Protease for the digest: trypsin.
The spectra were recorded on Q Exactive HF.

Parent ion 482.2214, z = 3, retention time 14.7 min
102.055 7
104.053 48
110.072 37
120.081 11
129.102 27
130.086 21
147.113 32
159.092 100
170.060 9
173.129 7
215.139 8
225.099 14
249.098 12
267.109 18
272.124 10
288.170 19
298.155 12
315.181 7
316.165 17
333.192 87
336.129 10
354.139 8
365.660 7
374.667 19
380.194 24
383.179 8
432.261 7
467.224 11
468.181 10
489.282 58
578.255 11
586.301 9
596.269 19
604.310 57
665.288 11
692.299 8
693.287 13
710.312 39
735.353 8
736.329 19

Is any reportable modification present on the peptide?
Nope.

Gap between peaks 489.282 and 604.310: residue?
gap=115.028; residue=aspartate (D); residue mass=115.027

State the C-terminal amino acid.
K, that is, lysine.

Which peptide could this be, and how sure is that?
LEHSENMDGVWK (confidence 99%)

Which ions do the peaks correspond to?
147.113 (y1) | 333.192 (y2) | 432.261 (y3) | 489.282 (y4) | 604.310 (y5) | 735.353 (y6) | 380.194 (b3) | 467.224 (b4) | 596.269 (b5) | 710.312 (b6) | 129.102 (y1-H2O) | 130.086 (y1-NH3) | 315.181 (y2-H2O) | 316.165 (y2-NH3) | 586.301 (y5-H2O) | 578.255 (b5-H2O) | 692.299 (b6-H2O) | 693.287 (b6-NH3) | 215.139 (a2) | 225.099 (HS internal) | 249.098 (EH-H2O internal) | 267.109 (EH internal) | 272.124 (DGV internal) | 336.129 (EHS-H2O internal) | 354.139 (EHS internal) | 468.181 (HSEN internal) | 102.055 (imm(E)) | 104.053 (imm(M)) | 110.072 (imm(H)) | 159.092 (imm(W))

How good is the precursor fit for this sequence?
Error in ppm: -2.0 (calculated m/z 482.2224).